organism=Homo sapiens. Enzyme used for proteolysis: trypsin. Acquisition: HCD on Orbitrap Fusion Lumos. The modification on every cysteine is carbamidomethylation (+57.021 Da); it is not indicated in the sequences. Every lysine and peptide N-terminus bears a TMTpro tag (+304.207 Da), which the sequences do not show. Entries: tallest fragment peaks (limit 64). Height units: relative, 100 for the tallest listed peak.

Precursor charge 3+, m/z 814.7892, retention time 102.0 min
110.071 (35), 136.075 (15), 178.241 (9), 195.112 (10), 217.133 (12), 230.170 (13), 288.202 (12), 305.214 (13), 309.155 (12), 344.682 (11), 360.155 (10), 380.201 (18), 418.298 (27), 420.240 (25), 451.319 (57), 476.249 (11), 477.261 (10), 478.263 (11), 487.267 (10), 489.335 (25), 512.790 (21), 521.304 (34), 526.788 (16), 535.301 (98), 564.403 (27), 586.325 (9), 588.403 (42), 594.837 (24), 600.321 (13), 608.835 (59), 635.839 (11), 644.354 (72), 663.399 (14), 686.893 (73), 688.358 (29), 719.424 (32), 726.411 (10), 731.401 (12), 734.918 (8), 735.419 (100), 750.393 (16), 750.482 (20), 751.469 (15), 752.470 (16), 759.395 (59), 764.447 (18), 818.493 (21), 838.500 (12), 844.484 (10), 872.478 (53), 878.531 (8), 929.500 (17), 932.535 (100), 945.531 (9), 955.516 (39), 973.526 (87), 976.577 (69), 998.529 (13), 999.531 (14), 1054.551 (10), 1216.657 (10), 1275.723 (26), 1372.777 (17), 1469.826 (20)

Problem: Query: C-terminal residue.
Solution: K, that is, lysine.

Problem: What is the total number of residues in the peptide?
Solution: Residues: 17.

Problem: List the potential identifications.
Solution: DGPNALTPPPTTPEWIK [99%]

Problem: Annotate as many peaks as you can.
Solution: internal PP (195.11), tag ion (305.21), b1 (420.24), y1 (451.32), b2 (477.26), y2 (564.40), y9²⁺ (686.89), b4 (688.36), y10-H2O²⁺ (726.41), a5 (731.40), y10²⁺ (735.42), y3 (750.48), b5 (759.40), a6 (844.48), b6 (872.48), a7 (945.53), b7-H2O (955.52), b7 (973.53), y5 (976.58), y8 (1275.72), y9 (1372.78), y10 (1469.83)

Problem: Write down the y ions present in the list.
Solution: y1, y2, y3, y5, y8, y9 and y10.

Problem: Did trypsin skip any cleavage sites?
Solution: No, none.